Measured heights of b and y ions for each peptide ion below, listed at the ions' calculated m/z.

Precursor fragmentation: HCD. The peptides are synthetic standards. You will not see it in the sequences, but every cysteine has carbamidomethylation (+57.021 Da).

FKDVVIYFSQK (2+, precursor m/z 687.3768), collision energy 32
147.113 18 y1
275.171 12 y2
276.171 55 b2
362.203 50 y3
391.198 49 b3
490.266 20 b4
509.272 46 y4
589.334 13 b5
613.843 27 y10 2+
672.335 70 y5
702.419 9 b6
785.419 69 y6
865.482 6 b7
884.488 66 y7
983.556 31 y8
1012.550 2 b8
1098.583 100 y9
1099.582 58 b9
1226.678 2 y10
1227.641 2 b10

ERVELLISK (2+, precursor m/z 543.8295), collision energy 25
147.113 26 y1
234.145 92 y2
286.151 2 b2
347.229 16 y3
370.719 5 b6 2+
427.261 4 b7 2+
460.313 4 y4
470.777 7 b8 2+
479.308 58 y8 2+
514.262 9 b4
573.397 6 y5
627.346 12 b5
702.440 3 y6
740.430 66 b6
801.508 7 y7
853.514 100 b7
940.546 37 b8

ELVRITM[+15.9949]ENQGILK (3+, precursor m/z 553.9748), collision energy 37
147.113 100 y1
187.144 4 y3 2+
243.134 10 b2
260.197 76 y2
373.281 12 y3
430.302 37 y4
498.303 12 b4
558.361 15 y5
659.861 9 y11 2+
672.404 26 y6
709.395 13 y12 2+
712.435 5 b6
801.446 23 y7
859.471 5 b7
948.482 4 y8
988.513 4 b8

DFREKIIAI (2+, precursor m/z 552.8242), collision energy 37
132.102 36 y1
203.139 49 y2
263.103 4 b2
316.223 2 y3
338.674 5 b5 2+
395.216 34 b6 2+
419.204 12 b3
451.758 10 b7 2+
487.277 2 b8 2+
495.311 3 y8 2+
548.246 13 b4
676.341 100 b5
789.425 75 b6
902.509 15 b7
973.547 7 b8

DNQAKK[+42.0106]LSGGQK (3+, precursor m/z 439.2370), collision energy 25
147.113 11 y1
230.077 17 b2
238.627 6 y5 2+
275.171 2 y2
332.193 3 y3
358.136 3 b3
364.190 3 b6 2+
380.222 7 y7 2+
389.214 40 y4
429.173 3 b4
444.269 19 y8 2+
476.246 100 y5
479.788 53 y9 2+
543.817 37 y10 2+
557.268 11 b5
589.330 22 y6
600.838 3 y11 2+
727.373 22 b6
759.436 7 y7
840.457 3 b7

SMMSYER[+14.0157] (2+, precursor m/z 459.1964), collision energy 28
189.135 11 y1
219.080 22 b2
318.177 4 y2
350.160 1 y5 2+
481.241 11 y3
568.273 54 y4
699.313 100 y5
830.354 2 y6

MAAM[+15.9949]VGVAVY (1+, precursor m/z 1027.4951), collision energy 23
421.157 10 b4
520.226 25 b5
577.247 16 b6
607.345 9 y6
676.316 63 b7
747.353 82 b8
754.380 5 y7
825.417 4 y8
846.421 100 b9

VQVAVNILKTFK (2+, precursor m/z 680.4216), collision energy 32
147.113 9 y1
228.134 100 b2
294.181 5 y2
327.203 26 b3
395.229 9 y3
398.240 20 b4
481.805 3 y8 2+
497.308 7 b5
517.324 4 y9 2+
523.324 12 y4
566.858 9 y10 2+
630.887 5 y11 2+
636.408 13 y5
724.435 2 b7
749.492 7 y6
863.535 26 y7
962.603 22 y8
1033.641 46 y9
1132.709 52 y10

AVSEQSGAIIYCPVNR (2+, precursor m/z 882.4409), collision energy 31
171.113 14 b2
175.119 31 y1
258.145 10 b3
289.162 9 y2
387.187 5 b4
485.283 55 y4
515.246 7 b5
602.278 6 b6
645.314 47 y5
730.337 8 b8
808.377 82 y6
843.421 6 b9
921.461 100 y7
1034.545 73 y8
1105.582 25 y9
1162.604 70 y10
1249.636 90 y11
1377.694 26 y12
1506.737 4 y13
1593.769 9 y14

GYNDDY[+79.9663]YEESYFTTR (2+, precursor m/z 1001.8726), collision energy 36
175.119 42 y1
221.092 16 b2
276.167 17 y2
335.135 9 b3
377.214 54 y3
524.283 54 y4
687.346 44 y5
774.378 84 y6
903.421 90 y7
1032.463 76 y8
1195.527 100 y9
1438.556 11 y10
1668.610 11 y12

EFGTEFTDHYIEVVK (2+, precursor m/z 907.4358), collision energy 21
147.113 38 y1
246.181 47 y2
277.118 8 b2
345.250 32 y3
435.187 10 b4
474.292 28 y4
564.230 17 b5
587.376 16 y5
625.824 8 y10 2+
690.346 13 y11 2+
711.298 11 b6
735.315 26 b12 2+
740.870 23 y12 2+
750.440 12 y6
769.380 100 y13 2+
784.849 36 b13 2+
834.383 24 b14 2+
842.914 51 y14 2+
887.499 31 y7
927.373 10 b8
1002.525 26 y8
1064.432 15 b9
1103.573 50 y9
1227.495 10 b10
1250.642 51 y10
1340.579 19 b11
1379.684 20 y11
1469.622 21 b12
1480.732 6 y12
1537.753 11 y13
1568.690 27 b13
1667.759 24 b14

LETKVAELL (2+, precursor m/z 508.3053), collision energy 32
132.102 100 y1
243.134 59 b2
245.186 45 y2
344.182 5 b3
386.216 6 b7 2+
472.277 7 b4
544.334 4 y5
571.345 20 b5
642.382 58 b6
672.429 6 y6
771.425 95 b7
773.477 60 y7
884.509 33 b8
902.519 18 y8